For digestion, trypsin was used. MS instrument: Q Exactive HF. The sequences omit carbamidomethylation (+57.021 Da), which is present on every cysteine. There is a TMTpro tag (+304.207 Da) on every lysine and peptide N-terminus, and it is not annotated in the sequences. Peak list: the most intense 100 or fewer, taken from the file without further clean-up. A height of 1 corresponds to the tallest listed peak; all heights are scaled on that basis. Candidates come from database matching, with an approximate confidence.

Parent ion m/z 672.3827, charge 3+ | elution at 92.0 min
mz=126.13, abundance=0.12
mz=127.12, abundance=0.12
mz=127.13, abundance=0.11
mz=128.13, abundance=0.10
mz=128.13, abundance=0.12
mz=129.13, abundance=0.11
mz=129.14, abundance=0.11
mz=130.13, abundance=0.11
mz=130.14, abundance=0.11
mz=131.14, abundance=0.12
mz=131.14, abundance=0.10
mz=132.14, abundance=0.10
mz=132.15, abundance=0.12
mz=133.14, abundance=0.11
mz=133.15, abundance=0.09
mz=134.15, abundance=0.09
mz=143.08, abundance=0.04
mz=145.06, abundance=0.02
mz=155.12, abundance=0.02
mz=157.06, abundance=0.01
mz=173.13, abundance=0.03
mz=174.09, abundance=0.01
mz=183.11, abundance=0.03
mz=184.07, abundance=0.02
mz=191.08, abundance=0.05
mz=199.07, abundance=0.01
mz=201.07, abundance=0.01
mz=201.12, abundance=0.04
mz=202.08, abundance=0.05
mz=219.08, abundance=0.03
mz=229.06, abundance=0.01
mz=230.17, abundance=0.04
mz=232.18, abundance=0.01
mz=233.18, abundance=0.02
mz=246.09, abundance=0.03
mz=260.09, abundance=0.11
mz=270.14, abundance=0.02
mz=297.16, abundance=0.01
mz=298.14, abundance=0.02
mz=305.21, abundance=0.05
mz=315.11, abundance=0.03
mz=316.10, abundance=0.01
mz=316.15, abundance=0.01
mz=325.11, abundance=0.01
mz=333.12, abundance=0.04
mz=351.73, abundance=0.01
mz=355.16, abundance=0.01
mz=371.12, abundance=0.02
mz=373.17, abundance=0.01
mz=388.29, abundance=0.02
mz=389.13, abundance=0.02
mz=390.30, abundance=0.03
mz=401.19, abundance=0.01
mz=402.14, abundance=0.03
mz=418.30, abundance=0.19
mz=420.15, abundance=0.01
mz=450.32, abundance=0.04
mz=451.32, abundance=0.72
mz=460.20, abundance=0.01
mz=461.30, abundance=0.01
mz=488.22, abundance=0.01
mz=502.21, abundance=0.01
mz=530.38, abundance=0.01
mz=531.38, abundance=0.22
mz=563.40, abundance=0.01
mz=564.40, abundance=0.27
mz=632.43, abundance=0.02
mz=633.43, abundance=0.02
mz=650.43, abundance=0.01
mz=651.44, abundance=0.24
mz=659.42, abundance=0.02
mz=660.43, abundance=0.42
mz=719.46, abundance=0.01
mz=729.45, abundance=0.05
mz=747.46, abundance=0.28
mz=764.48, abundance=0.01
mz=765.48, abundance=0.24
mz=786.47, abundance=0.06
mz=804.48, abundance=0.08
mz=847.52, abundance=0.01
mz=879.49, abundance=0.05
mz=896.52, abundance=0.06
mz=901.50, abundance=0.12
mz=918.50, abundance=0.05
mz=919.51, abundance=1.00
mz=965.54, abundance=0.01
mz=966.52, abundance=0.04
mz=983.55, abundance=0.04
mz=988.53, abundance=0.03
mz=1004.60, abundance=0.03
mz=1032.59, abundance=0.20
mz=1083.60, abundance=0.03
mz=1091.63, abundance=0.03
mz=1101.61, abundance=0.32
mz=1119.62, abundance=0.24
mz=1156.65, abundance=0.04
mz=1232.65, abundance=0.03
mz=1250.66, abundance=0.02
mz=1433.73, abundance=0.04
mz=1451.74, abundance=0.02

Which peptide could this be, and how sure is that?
{"LLESGDLSMNSIK": "99%"}

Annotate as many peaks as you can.
451.32: y1
564.40: y2
651.44: y3
765.48: y4
896.52: y5
983.55: y6
418.30: b1
531.38: b2
660.43: b3
747.46: b4
804.48: b5
919.51: b6
1032.59: b7
1119.62: b8
1250.66: b9
1451.74: b11
633.43: y3-H2O
879.49: y5-NH3
965.54: y6-H2O
966.52: y6-NH3
729.45: b4-H2O
786.47: b5-H2O
901.50: b6-H2O
1101.61: b8-H2O
1232.65: b9-H2O
1433.73: b11-H2O
390.30: a1
632.43: a3
719.46: a4
1004.60: a7
1091.63: a8
145.06: int. SG
173.13: int. LS-CO
174.09: int. NS-CO
183.11: int. LS-H2O
184.07: int. NS-H2O
191.08: int. SM-CO
201.07: int. SM-H2O
201.12: int. LS
202.08: int. NS
219.08: int. SM
246.09: int. MN
260.09: int. SGD
298.14: int. DLS-H2O
315.11: int. SMN-H2O
316.15: int. DLS
333.12: int. SMN
373.17: int. SGDL
389.13: int. ESGD
420.15: int. SMNS
305.21: whole tag
126.13: reporter
127.12: reporter
127.13: reporter
128.13: reporter
128.13: reporter
129.13: reporter
129.14: reporter
130.13: reporter
130.14: reporter
131.14: reporter
131.14: reporter
132.14: reporter
132.15: reporter
133.14: reporter
133.15: reporter
134.15: reporter

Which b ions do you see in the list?
b1, b2, b3, b4, b5, b6, b7, b8, b9 and b11.

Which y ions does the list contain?
y1, y2, y3, y4, y5 and y6.

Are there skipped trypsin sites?
Zero.